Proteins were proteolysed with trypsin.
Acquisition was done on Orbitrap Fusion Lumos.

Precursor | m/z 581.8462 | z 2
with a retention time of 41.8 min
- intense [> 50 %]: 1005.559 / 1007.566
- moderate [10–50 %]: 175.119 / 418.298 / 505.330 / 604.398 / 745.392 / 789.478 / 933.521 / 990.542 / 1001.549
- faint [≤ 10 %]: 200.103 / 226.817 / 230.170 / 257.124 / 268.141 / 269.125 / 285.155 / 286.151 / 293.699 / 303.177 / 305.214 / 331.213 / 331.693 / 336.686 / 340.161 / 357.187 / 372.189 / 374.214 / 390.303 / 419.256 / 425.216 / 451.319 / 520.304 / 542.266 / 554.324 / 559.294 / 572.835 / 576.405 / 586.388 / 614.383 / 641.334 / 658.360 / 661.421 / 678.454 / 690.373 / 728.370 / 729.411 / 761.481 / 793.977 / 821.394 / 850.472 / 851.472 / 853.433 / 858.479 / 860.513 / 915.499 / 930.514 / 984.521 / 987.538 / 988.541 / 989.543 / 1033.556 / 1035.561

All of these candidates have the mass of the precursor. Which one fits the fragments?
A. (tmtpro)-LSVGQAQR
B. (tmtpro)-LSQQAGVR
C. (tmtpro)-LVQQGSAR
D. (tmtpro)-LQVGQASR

A - (tmtpro)-LSVGQAQR. Matches (b and y ions) = 12 for A, 6 for B, 3 for C and 3 for D.

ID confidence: 99%
Annotation: 175.119 = y1 +R; 303.177 = y2 +Q; 374.214 = y3 +A; 559.294 = y5 +GQ; 658.360 = y6 +V; 745.392 = y7 +S; 418.298 = b1 +(tmtpro)-L; 505.330 = b2 +S; 604.398 = b3 +V; 661.421 = b4 +G; 789.478 = b5 +Q; 860.513 = b6 +A; 286.151 = y2-NH3; 357.187 = y3-NH3; 542.266 = y5-NH3; 641.334 = y6-NH3; 728.370 = y7-NH3; 586.388 = b3-H2O; 390.303 = a1; 576.405 = a3; 761.481 = a5; 572.835 = prec-H2O++; 257.124 = GQA internal; 285.155 = VGQ internal; 372.189 = SVGQ internal; 305.214 = cleaved tag